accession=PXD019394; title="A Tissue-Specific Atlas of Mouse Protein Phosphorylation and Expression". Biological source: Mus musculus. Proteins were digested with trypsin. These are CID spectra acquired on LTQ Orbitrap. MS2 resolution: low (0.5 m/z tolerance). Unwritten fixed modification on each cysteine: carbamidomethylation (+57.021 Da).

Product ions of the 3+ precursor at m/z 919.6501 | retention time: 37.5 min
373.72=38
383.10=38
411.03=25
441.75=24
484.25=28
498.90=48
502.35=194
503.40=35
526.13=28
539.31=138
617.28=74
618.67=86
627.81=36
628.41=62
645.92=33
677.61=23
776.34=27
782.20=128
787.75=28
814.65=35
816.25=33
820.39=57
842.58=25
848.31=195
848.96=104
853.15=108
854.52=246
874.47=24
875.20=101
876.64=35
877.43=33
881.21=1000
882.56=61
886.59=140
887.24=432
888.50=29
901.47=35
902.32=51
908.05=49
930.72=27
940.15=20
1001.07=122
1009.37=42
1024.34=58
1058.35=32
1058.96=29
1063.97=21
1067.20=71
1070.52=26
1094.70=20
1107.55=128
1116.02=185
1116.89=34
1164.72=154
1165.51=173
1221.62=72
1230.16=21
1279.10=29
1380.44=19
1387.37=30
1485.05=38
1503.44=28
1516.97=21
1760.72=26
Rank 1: EADIDS[Phospho]S[Phospho]DES[Phospho]DVEEDVDQPSAHK
Confidence: 0.85
Modifications: phosphorylation on S6, phosphorylation on S7 and phosphorylation on S10
Formula: C100H156N27O58P3
Calculated mass: 2755.9300 Da
Explained intensity: 49%
Bond coverage: 8 of 22
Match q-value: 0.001
Source protein: Cleavage and polyadenylation specificity factor subunit 2 (Cpsf2, O35218)
Residues: 414-436
Organism: Mus musculus
Order not shown by the fragments: E1-A2, D8-V12, E13-V16, D17-Q18, P19-K23
Identified fragments:
mz,ion
881.21,y(8)+ or b(14)++
887.24,precursor-H3PO4+++
1116.02,y(19)-H3PO4++
1164.72,y(19)++
539.31,y(5)+
1107.55,y(18)++
782.20,y(7)+
853.15,y(21)+++
618.67,y(11)-H2O++
1221.62,y(20)++
627.81,y(11)++
1058.35,y(18)-H3PO4++
1279.10,y(21)++
526.13,b(5)-H2O+
1503.44,b(12)+
411.03,b(4)-H2O+
940.15,y(16)++